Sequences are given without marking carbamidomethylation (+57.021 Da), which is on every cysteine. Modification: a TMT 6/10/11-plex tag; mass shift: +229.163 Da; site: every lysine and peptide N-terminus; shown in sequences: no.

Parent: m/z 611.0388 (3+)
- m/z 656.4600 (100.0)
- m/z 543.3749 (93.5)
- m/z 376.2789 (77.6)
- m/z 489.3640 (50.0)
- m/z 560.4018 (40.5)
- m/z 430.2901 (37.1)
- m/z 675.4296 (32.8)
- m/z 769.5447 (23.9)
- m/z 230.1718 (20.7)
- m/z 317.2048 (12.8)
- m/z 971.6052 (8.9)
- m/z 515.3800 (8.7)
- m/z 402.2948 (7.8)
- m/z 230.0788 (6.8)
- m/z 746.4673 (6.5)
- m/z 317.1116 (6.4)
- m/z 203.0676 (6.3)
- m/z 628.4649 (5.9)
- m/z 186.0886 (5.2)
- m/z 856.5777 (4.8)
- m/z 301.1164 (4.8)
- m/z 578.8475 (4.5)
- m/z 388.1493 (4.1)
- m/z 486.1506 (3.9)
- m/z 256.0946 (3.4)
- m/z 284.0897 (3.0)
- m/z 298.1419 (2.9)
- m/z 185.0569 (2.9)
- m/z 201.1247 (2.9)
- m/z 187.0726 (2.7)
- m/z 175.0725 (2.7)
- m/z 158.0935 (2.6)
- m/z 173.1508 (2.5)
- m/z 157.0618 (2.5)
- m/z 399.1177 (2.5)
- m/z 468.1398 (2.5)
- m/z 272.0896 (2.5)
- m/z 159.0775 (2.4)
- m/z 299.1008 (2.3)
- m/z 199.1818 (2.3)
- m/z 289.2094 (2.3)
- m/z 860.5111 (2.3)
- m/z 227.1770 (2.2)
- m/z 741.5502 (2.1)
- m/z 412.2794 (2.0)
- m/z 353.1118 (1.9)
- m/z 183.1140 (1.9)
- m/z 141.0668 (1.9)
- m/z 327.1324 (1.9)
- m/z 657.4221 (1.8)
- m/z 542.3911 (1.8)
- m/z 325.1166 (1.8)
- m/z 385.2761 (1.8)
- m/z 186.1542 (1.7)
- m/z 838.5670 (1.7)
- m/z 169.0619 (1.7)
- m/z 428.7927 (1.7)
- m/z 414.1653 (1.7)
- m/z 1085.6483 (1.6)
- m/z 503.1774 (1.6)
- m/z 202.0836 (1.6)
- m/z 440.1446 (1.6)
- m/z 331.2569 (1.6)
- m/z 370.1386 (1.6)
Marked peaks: 376.2789: y1, 489.3640: y2, 560.4018: y3, 675.4296: y4, 746.4673: y5, 860.5111: y6, 317.2048: b1, 430.2901: b2, 543.3749: b3, 656.4600: b4, 769.5447: b5, 856.5777: b6, 971.6052: b7, 1085.6483: b8, 542.3911: y3-H2O, 657.4221: y4-H2O, 412.2794: b2-H2O, 838.5670: b6-H2O, 289.2094: a1, 402.2948: a2, 515.3800: a3, 628.4649: a4, 741.5502: a5, 158.0935: internal-NA-CO, 159.0775: internal-AD-CO, 175.0725: internal-SD-CO, 183.1140: internal-LS-H2O, 185.0569: internal-SD-H2O, 186.0886: internal-NA, 187.0726: internal-AD, 199.1818: internal-LL-CO, 201.1247: internal-LS, 202.0836: internal-DN-CO, 203.0676: internal-SD, 227.1770: internal-LL, 230.0788: internal-DN, 299.1008: internal-SDN-H2O, 301.1164: internal-DNA, 317.1116: internal-SDN, 388.1493: internal-SDNA, 230.1718: intact tag
Best candidate: SLLLLSDNADALK
Estimated confidence: 0.99
Modified residues: only the fixed ones | Elemental formula: C76[13C]8H145N17[15N]2O25 | Calculated mass: 1830.0868 Da | Matched intensity: 92% | Backbone bonds with an ion: 12 of 12 | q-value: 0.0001 | Taxon: Desulfitobacterium hafniense | Observed mass: 1830.095 Da | Residues the ladder does not order: none

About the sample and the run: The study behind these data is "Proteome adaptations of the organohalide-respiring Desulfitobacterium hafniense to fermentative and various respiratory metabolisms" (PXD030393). Biological source: Desulfitobacterium hafniense DCB-2. Conditions of this sample: strain: DCB-2; material: cells; extract: OFF-Gel peptide fraction; fraction: 01. The enzyme used for digestion was trypsin. Note that the data were acquired on Orbitrap Fusion Lumos with HCD fragmentation.